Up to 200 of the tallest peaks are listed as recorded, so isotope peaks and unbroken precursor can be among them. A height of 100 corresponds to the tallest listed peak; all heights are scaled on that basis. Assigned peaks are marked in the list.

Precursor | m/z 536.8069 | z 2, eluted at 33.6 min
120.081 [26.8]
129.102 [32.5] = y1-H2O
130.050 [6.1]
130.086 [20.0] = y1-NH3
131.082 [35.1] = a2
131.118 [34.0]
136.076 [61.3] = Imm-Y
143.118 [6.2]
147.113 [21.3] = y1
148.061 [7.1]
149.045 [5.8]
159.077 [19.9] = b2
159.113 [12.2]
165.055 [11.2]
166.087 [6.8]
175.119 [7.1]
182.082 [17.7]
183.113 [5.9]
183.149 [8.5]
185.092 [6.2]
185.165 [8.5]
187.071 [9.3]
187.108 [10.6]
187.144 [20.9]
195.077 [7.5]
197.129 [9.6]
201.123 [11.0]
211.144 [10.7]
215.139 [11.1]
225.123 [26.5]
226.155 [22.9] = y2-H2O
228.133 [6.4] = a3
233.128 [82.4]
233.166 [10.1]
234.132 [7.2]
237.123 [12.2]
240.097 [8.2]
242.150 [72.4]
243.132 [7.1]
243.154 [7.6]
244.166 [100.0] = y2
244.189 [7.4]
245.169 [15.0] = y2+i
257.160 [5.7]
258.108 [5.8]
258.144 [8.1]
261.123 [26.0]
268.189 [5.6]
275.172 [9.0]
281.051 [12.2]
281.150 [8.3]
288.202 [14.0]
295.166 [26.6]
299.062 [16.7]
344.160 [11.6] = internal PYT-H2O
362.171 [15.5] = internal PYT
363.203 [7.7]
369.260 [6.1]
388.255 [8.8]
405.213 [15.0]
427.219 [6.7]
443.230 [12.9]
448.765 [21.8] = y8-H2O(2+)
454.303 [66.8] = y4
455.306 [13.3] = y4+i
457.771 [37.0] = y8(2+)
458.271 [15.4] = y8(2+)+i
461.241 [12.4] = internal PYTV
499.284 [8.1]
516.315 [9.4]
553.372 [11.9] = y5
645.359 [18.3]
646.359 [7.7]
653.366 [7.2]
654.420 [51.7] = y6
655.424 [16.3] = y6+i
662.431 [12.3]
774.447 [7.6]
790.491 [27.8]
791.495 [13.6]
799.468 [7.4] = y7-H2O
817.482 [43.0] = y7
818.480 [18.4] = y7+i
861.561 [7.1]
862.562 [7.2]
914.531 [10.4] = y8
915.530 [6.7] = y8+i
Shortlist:
- SAPYTVPLPK	99%
Chemical formula: C51H81N11O14
Calculated mass: 1071.5964 Da
Error: +2.6 ppm
Explained intensity: 46%
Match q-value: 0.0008
Species: Mus musculus
Observed mass: 1071.599 Da
Cleavage: one end was not made by the enzyme

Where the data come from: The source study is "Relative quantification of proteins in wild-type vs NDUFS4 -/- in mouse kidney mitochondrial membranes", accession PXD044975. The sample is from Mus musculus. Conditions of this sample: material: kidney mitochondrial membranes; genotype: Ndufs4 knockout (-/-); health: Leigh syndrome model; time: age 4-5 weeks. Protease for the digest: trypsin. Acquisition details: instrument Q Exactive HF, fragmentation HCD.